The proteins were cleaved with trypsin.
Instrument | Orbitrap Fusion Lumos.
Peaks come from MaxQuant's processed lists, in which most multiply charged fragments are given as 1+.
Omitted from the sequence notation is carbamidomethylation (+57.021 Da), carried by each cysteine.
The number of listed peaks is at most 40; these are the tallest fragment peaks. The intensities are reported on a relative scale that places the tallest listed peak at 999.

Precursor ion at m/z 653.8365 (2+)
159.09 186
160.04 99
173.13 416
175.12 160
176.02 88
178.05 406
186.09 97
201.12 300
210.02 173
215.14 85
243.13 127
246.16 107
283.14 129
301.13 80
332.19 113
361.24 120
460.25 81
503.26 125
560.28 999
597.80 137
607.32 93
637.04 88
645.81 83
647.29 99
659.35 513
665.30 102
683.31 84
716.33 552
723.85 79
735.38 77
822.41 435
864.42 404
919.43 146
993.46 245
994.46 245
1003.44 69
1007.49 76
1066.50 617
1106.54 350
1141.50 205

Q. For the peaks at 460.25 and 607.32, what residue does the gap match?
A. Peak-to-peak difference 147.07; matches phenylalanine (F), residue mass 147.07.

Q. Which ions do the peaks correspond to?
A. 332.19 y3 +QGK; 460.25 y4 +Q; 607.32 y5 +F; 735.38 y6 +Q; 864.42 y7 +E; 993.46 y8 +E; 1106.54 y9 +L; 201.12 b2 +SL; 173.13 a2; 994.46 y8+i

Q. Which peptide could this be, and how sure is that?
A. SLLEEQFQQGK - 99%

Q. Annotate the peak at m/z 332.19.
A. What appears at m/z 332.19 is y3, namely the last 3 residues (QGK), charge 1+.

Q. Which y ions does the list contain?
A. y3, y4, y5, y6, y7, y8 and y9.

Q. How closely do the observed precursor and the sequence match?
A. Computed m/z 653.8355, giving +1.5 ppm error.